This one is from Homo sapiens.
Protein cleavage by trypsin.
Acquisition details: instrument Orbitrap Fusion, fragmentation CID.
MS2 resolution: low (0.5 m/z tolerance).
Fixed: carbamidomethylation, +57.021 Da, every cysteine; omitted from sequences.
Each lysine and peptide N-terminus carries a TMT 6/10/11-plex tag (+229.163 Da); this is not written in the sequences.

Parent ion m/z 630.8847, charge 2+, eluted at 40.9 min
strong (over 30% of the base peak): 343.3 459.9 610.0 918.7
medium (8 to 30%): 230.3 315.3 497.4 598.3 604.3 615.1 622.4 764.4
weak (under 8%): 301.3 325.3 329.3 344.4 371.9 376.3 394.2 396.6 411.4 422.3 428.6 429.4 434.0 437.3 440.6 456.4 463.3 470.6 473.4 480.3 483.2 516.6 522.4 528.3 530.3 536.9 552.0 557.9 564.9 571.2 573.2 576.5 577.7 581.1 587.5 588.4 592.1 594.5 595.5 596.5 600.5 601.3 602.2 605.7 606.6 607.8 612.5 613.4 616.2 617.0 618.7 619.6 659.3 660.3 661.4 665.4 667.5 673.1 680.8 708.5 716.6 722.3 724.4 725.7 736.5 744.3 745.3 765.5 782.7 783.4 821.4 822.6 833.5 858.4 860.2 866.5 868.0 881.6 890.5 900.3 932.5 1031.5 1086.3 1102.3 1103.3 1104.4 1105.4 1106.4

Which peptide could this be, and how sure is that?
LPPGAVPPGAR, probability 99%

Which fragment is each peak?
497.4,y5
596.5,y6
667.5,y7
724.4,y8
918.7,y10
459.9,y10²⁺
343.3,b1
594.5,b4
665.4,b5
764.4,b6
480.3,y5-NH3
422.3,b2-H2O
576.5,b4-H2O
315.3,a1
765.5,b6 13C